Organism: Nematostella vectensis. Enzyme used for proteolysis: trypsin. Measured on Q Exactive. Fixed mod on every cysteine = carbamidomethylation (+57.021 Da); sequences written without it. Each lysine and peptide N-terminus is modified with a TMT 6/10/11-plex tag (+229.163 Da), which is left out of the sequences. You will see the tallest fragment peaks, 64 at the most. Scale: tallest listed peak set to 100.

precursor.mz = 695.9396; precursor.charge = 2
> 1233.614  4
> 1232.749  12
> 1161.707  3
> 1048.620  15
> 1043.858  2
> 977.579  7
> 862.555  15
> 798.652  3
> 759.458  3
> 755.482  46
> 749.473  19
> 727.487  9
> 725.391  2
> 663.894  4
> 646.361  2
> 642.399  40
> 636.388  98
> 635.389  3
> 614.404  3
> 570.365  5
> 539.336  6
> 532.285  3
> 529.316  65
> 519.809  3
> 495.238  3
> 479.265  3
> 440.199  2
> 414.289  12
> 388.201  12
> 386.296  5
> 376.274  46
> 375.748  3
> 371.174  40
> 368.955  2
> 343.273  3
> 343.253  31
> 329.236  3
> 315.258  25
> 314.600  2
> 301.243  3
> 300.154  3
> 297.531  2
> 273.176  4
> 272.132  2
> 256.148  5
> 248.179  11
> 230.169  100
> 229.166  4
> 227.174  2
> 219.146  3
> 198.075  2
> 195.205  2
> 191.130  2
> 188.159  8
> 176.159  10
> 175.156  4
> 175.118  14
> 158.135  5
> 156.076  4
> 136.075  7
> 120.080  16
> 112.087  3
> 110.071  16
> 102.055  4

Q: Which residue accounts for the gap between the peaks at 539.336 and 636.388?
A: The gap is 97.052, which matches proline (P), residue mass 97.053.

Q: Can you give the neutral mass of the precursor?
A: The calculation (m/z − 1.00728) × 2 returns 1389.865 Da.

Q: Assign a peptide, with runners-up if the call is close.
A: IADLLPYK
Posterior probability: 0.99

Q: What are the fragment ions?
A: 136.08 imm Y | 227.17 internal-LL | 230.17 intact tag | 300.15 internal-ADL | 315.26 a1 | 343.25 b1 | 376.27 y1 | 386.30 a2 | 414.29 b2 | 529.32 b3 | 539.34 y2 | 614.40 a4 | 636.39 y3 | 642.40 b4 | 727.49 a5 | 749.47 y4 | 755.48 b5 | 862.56 y5 | 977.58 y6 | 1048.62 y7

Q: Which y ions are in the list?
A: y1, y2, y3, y4, y5, y6 and y7.